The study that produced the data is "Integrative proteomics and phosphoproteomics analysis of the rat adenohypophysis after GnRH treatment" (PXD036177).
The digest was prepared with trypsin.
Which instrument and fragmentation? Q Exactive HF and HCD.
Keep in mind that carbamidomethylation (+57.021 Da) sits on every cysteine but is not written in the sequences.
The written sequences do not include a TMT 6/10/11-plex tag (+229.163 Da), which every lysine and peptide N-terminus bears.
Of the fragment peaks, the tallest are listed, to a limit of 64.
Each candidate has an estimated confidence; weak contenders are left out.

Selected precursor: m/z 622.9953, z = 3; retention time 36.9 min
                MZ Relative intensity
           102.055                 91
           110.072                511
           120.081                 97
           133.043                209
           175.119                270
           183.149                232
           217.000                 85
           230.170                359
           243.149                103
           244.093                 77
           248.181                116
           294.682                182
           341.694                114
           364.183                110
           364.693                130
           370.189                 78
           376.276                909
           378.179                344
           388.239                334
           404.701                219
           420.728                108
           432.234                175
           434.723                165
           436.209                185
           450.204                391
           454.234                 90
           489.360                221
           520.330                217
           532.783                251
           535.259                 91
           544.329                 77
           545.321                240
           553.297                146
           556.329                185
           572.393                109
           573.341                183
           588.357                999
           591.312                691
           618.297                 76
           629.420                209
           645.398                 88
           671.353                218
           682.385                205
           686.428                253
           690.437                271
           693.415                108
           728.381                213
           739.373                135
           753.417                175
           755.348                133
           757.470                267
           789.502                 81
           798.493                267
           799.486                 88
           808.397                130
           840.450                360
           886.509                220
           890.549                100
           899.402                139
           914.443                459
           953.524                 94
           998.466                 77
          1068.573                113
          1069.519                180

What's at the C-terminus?
Arginine, written R.

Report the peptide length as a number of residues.
It has 16 residues.

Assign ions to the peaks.
175.119 y1, 432.234 y3, 545.321 y4, 682.385 y5, 341.694 y5^2, 753.417 y6, 840.450 y7, 420.728 y7^2, 953.524 y8, 1068.573 y9, 388.239 b2, 556.329 b4, 671.353 b5, 728.381 b6, 914.443 b8, 244.093 int. ADG, 110.072 imm(H), 230.170 intact tag

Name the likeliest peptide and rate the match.
SAPADGADLSAHLWAR (almost certain)

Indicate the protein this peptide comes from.
5'-nucleotidase domain-containing protein 2 (Nt5dc2, Q6Q0N3), residues 49 to 64.

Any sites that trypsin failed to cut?
Zero missed sites.